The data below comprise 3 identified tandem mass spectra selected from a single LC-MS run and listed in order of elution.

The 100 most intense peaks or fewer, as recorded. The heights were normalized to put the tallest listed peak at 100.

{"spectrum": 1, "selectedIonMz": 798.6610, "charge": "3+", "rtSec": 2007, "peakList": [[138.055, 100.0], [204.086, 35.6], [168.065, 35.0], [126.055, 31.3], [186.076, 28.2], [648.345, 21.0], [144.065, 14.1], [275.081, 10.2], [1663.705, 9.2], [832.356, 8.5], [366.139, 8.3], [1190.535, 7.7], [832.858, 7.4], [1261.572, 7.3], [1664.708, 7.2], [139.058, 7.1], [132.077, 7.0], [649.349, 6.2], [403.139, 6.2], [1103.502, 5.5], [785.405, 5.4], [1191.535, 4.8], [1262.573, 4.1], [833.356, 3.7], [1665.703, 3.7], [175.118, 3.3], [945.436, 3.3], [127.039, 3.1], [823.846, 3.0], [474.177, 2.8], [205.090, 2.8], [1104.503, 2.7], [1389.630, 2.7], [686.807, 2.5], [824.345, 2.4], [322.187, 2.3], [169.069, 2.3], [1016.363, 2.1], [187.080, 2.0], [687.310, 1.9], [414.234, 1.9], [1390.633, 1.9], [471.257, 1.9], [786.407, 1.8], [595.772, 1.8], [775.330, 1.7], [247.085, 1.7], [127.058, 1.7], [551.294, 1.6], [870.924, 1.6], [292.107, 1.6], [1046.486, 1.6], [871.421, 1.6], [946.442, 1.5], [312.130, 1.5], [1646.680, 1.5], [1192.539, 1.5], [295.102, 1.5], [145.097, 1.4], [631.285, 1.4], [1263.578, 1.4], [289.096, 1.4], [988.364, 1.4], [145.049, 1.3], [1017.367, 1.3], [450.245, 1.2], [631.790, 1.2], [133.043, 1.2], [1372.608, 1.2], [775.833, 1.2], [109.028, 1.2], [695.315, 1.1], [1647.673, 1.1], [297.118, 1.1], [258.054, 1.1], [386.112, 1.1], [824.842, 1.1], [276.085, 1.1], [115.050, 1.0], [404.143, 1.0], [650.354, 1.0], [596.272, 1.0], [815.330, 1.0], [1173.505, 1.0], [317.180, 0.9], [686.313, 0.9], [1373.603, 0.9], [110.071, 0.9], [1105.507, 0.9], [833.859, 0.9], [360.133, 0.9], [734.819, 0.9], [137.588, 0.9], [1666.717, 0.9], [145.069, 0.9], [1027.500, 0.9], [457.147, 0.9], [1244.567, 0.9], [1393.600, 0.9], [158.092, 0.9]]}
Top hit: NC[+57.0215]QASGTC[+57.0215]HPTQFR with O-linked sugar of composition HexNAc2Hex2 (+730.264 Da) (unlocalised) (prob. 0.90)
Fragment annotation:
  133.043 imm. C(cam)
  138.055 HexNAc fragment
  139.058 HexNAc fragment isotope
  144.065 HexNAc fragment
  145.069 HexNAc fragment isotope
  168.065 HexNAc-2H2O
  169.069 HexNAc-2H2O isotope
  175.118 y1+
  186.076 HexNAc-H2O
  187.080 HexNAc-H2O isotope
  204.086 HexNAc
  205.090 HexNAc isotope
  247.085 a2+
  258.054 b2-NH3+
  275.081 b2+
  276.085 b2+ isotope
  289.096 internal C[+57.0215]Q
  322.187 y2+
  360.133 internal C[+57.0215]QA
  366.139 HexHexNAc
  386.112 b3-NH3+
  403.139 b3+
  404.143 b3+ isotope
  450.245 y3+
  474.177 b4+
  551.294 y4+
  595.772 y10++
  596.272 y10++ isotope
  631.285 y11++
  631.790 y11++ isotope
  648.345 y5+
  649.349 y5+ isotope
  650.354 y5+ 2nd isotope
  686.807 y12-NH3++
  687.310 y12-NH3++ isotope
  695.315 y12++
  775.330 y13++
  775.833 y13++ isotope
  785.405 y6+
  786.407 y6+ isotope
  832.356 Y0++
  832.858 Y0++ isotope
  833.356 Y0++ 2nd isotope
  833.859 Y0++ 3rd isotope
  945.436 y7+
  946.442 y7+ isotope
  988.364 a9+
  1016.363 b9+
  1017.367 b9+ isotope
  1046.486 y8+
  1103.502 y9+
  1104.503 y9+ isotope
  1105.507 y9+ 2nd isotope
  1190.535 y10+
  1191.535 y10+ isotope
  1192.539 y10+ 2nd isotope
  1261.572 y11+
  1262.573 y11+ isotope
  1263.578 y11+ 2nd isotope
  1372.608 y12-NH3+
  1373.603 y12-NH3+ isotope
  1389.630 y12+
  1390.633 y12+ isotope
  1663.705 Y0+
  1664.708 Y0+ isotope
  1665.703 Y0+ 2nd isotope
  1666.717 Y0+ 3rd isotope

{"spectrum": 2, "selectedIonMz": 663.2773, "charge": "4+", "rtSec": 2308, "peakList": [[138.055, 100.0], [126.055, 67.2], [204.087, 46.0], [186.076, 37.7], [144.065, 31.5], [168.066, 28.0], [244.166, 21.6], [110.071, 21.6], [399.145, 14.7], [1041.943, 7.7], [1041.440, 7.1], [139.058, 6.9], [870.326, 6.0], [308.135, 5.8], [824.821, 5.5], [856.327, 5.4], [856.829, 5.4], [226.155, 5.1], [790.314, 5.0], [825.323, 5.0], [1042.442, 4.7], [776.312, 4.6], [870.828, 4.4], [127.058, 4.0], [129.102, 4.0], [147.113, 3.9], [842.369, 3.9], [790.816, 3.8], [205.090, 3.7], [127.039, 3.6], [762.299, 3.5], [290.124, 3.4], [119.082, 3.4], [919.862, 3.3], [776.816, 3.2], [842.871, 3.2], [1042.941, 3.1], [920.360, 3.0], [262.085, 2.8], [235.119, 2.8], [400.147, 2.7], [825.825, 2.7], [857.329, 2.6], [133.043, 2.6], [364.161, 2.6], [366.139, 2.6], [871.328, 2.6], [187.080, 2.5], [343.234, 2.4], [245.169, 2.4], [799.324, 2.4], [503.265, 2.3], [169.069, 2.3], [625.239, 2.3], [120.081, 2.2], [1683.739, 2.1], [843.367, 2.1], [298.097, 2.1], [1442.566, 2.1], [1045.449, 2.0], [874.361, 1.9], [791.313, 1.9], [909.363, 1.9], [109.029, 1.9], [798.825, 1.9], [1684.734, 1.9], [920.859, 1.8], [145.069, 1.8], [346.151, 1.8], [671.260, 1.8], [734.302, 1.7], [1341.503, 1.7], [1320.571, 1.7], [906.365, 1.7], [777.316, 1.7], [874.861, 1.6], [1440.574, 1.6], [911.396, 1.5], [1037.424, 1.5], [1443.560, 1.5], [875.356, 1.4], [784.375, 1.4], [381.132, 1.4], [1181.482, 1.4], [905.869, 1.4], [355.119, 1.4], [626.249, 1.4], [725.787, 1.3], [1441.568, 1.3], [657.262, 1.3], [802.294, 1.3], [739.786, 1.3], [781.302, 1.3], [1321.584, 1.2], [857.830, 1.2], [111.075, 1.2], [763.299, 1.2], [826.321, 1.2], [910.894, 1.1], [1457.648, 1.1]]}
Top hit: TC[+57.0215]HPEHFQC[+57.0215]TSGHC[+57.0215]VPK with O-linked sugar of composition HexNAc2Hex1 (+568.212 Da) (unlocalised) (prob. 0.90)
Fragment annotation:
  110.071 imm. H
  111.075 imm. H isotope
  120.081 imm. F
  129.102 y1-H2O+
  133.043 imm. C(cam)
  138.055 HexNAc fragment
  139.058 HexNAc fragment isotope
  144.065 HexNAc fragment
  145.069 HexNAc fragment isotope
  147.113 y1+
  168.066 HexNAc-2H2O
  169.069 HexNAc-2H2O isotope
  186.076 HexNAc-H2O
  187.080 HexNAc-H2O isotope
  204.087 HexNAc
  205.090 HexNAc isotope
  226.155 y2-H2O+
  235.119 internal HP
  244.166 y2+
  245.169 y2+ isotope
  262.085 b2+
  298.097 internal C[+57.0215]H
  343.234 y3+
  346.151 internal HPE-H2O
  355.119 internal GHC[+57.0215]
  364.161 internal HPE
  366.139 HexHexNAc
  381.132 b3-H2O+
  399.145 b3+
  400.147 b3+ isotope
  503.265 y4+
  625.239 b5+
  734.302 a6+
  762.299 b6+
  763.299 b6+ isotope
  781.302 b13-H2O++
  784.375 y7+
  790.314 b13++
  790.816 b13++ isotope
  791.313 b13++ 2nd isotope
  799.324 internal PEHFQC[+57.0215]
  842.369 y14++
  842.871 y14++ isotope
  843.367 y14++ 2nd isotope
  870.326 b14++
  870.828 b14++ isotope
  871.328 b14++ 2nd isotope
  909.363 b7+
  910.894 y15++
  911.396 y15++ isotope
  919.862 b15++
  920.360 b15++ isotope
  920.859 b15++ 2nd isotope
  1037.424 b8+
  1041.440 Y0++
  1041.943 Y0++ isotope
  1042.442 Y0++ 2nd isotope
  1042.941 Y0++ 3rd isotope
  1045.449 y9+
  1320.571 y11+
  1321.584 y11+ isotope
  1442.566 b12+
  1443.560 b12+ isotope
  1457.648 y12+
  1683.739 y14+
  1684.734 y14+ isotope

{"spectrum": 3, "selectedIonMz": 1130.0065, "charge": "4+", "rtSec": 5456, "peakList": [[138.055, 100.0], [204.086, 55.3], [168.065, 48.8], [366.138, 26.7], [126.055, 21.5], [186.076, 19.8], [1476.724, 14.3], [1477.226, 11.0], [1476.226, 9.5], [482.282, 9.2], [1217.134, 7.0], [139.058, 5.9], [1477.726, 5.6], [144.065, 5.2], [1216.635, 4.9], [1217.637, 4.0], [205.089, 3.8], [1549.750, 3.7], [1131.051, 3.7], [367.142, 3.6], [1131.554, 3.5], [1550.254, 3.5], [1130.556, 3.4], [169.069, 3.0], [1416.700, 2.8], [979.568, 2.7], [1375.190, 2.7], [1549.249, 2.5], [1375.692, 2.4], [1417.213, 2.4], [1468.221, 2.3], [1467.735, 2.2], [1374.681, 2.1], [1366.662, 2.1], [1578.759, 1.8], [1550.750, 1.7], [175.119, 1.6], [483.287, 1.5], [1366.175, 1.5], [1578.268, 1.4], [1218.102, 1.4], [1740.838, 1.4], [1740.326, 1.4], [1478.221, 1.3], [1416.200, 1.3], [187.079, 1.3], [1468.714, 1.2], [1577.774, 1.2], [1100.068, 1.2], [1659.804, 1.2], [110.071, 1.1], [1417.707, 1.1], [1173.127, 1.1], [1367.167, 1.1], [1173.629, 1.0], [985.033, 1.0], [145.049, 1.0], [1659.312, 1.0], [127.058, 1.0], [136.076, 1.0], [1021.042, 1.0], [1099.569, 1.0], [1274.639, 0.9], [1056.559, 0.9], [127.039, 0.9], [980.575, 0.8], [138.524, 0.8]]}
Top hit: SN[+1768.6395]DSFSAASIIFSNGRDLLVGDLHGR (prob. 0.90)
Theoretical neutral mass: 4516.0022 Da | Matched intensity: 85% | Species: Mus musculus
Fragment annotation:
  110.071 imm. H
  138.055 HexNAc fragment
  139.058 HexNAc fragment isotope
  144.065 HexNAc fragment
  168.065 HexNAc-2H2O
  169.069 HexNAc-2H2O isotope
  175.119 y1+
  186.076 HexNAc-H2O
  187.079 HexNAc-H2O isotope
  204.086 HexNAc
  205.089 HexNAc isotope
  366.138 HexHexNAc
  367.142 HexHexNAc isotope
  482.282 y4+
  483.287 y4+ isotope
  979.568 y9+
  980.575 y9+ isotope
  985.033 y18++
  1173.127 y22++
  1173.629 y22++ isotope
  1216.635 y23++
  1217.134 y23++ isotope
  1217.637 y23++ 2nd isotope
  1374.681 Y0++
  1375.190 Y0++ isotope
  1375.692 Y0++ 2nd isotope
  1476.226 Y1++
  1476.724 Y1++ isotope
  1477.226 Y1++ 2nd isotope
  1477.726 Y1++ 3rd isotope
  1549.249 Y1+Fuc++
  1549.750 Y1+Fuc++ isotope
  1550.254 Y1+Fuc++ 2nd isotope
  1550.750 Y1+Fuc++ 3rd isotope
  1577.774 Y2++
  1578.268 Y2++ isotope
  1578.759 Y2++ 2nd isotope

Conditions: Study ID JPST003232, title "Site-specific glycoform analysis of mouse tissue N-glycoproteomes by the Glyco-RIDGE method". Source organism: Mus musculus. The study maps site-specific N-glycoforms across six mouse tissues (kidney, liver, pancreas, spleen, stomach, testis) to compare glycan heterogeneity between tissues. It uses an MS1-based glycopeptide detection method (Glyco-RIDGE). Glycopeptides were desialylated and some were fractionated on reversed-phase (ODS) before LC-MS. Sample conditions: material: kidney. Peptides were generated by digestion with trypsin. Acquisition was done on LTQ Orbitrap Velos.